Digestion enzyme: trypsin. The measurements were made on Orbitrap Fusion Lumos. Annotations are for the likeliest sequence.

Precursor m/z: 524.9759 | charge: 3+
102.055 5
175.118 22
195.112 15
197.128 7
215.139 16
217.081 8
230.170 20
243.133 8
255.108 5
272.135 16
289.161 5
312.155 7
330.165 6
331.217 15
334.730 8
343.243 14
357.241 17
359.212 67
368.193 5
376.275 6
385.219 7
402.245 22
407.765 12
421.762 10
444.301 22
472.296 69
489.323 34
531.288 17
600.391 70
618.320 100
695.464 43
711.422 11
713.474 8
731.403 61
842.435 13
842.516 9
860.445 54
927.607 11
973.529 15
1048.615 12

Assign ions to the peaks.
y1+ +R 175.118; y2+ +N 289.161; y3+ +L 402.245; y4+ +E 531.288; y5+ +S 618.320; y6+ +I 731.403; y7+ +E 860.445; y8+ +I 973.529; b2+ +EI 243.133; b3+ +K(+229.16) 600.391; b4+ +I 713.474; b4++ 357.241; b5+ +E 842.516; b5++ 421.762; y2-NH3+ 272.135; y3-NH3+ 385.219; y7-H2O+ 842.435; b4-H2O+ 695.464; a1+ 102.055; a2+ 215.139; internal-SE 217.081; internal-EIS-H2O 312.155; internal-EIS 330.165; tag ion 230.170

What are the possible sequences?
EIK(+229.16)IEISELNR (secure)

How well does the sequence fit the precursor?
The theoretical value, m/z 524.9768, yields a relative error of -1.7 ppm.

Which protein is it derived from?
Keratin, type II cytoskeletal 2 epidermal (KRT2, P35908, Homo sapiens), residues 391 to 401.